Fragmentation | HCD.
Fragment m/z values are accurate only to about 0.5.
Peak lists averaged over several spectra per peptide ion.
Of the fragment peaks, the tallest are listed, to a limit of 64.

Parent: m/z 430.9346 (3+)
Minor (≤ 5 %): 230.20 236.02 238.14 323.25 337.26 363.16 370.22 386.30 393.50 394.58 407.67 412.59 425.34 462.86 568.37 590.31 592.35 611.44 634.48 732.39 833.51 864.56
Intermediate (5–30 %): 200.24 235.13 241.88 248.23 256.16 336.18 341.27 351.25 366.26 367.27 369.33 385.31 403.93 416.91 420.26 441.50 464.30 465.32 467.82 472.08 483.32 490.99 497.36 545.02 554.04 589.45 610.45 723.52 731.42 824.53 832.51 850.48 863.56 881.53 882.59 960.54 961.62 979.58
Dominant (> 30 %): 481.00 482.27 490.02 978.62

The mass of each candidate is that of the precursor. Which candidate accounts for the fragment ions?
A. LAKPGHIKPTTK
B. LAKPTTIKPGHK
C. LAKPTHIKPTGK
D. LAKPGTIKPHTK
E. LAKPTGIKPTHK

Option D. Matches (b and y ions) = 10 for A, 9 for B, 7 for C, 16 for D and 14 for E.

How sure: very high, 99%
Fragment assignments:
230.20,y2-H2O+
248.23,y2+
341.27,b7++
367.27,y3-H2O+
385.31,y3+
441.50,y8++
464.30,y4-H2O+
481.00,y9-H2O++
482.27,y4+
483.32,y4+ 13C
490.02,y9++
545.02,y10-H2O++
554.04,y10++
568.37,b6+
589.45,y11++
610.45,y5+
611.44,y5+ 13C
723.52,y6+
824.53,y7+
863.56,y8-H2O+
881.53,y8+
882.59,y8+ 13C
978.62,y9+
979.58,y9+ 13C